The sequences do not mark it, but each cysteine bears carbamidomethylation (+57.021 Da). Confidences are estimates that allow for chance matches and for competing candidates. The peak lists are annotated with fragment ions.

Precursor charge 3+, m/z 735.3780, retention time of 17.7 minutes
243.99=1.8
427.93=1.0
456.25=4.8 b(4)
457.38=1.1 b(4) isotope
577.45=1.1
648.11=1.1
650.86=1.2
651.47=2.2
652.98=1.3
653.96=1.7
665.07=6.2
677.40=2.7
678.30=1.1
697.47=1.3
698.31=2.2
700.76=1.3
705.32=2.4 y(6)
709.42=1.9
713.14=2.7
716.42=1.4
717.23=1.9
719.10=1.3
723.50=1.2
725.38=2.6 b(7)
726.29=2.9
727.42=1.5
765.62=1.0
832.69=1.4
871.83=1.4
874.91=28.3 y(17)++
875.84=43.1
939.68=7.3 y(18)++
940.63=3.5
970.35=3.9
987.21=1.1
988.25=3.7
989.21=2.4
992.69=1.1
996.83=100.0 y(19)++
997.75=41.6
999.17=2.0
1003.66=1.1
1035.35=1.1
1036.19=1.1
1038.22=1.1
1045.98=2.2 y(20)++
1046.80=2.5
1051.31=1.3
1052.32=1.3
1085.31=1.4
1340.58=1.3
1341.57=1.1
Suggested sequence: IVNEPTAAAIAYGLDKTDGER (confidence 0.90)
Modifications: none | Chemical formula: C95H154N26O34 | Calculated mass: 2203.1121 Da | Precursor mass error: +0.0 ppm | Bond coverage: 6 of 20 | Protein match: Endoplasmic reticulum chaperone BiP (LEL_02475, A0A168IAC2) | Residues: 210-230 | Observed mass: 2203.112 Da

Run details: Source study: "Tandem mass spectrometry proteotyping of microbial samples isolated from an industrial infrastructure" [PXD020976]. Proteolytic enzyme: trypsin. These spectra were measured on LTQ Orbitrap. Fragment masses are of low resolution, good to about 0.5 m/z.